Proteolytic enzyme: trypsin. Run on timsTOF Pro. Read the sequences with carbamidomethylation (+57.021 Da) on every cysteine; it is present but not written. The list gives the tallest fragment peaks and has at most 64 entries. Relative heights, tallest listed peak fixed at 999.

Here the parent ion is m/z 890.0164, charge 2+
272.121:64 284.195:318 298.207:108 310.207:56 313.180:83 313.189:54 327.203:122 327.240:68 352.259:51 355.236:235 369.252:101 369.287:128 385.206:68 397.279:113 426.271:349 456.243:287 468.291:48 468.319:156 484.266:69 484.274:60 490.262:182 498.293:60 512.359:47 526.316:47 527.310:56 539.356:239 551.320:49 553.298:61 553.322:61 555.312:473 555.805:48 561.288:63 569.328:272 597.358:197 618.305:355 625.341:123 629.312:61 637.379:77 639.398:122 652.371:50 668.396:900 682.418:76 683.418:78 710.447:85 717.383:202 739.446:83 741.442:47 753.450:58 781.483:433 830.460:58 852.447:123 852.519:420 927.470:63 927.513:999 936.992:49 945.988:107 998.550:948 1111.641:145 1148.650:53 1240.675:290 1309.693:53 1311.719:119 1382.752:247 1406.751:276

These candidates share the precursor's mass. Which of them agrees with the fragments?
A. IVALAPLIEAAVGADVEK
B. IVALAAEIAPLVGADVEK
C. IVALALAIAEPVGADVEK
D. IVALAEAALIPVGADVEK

Option: B; peptide: IVALAAEIAPLVGADVEK.

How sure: firm, 99%
Peak annotations: 927.513 y9; 998.550 y10; 668.396 b7; 781.483 b8; 852.519 b9; 618.305 y6; 284.195 b3; 1240.675 y12; 1382.752 y14; 539.356 b6; 355.236 internal VALA; 717.383 y7; 468.319 b5; 1111.641 y11; 369.287 a4; 327.203 internal ALAA; 1311.719 y13; 397.279 b4; 385.206 internal LAAE; 272.121 internal AAE; 561.288 y5; 553.298 internal PLVGAD; 830.460 y8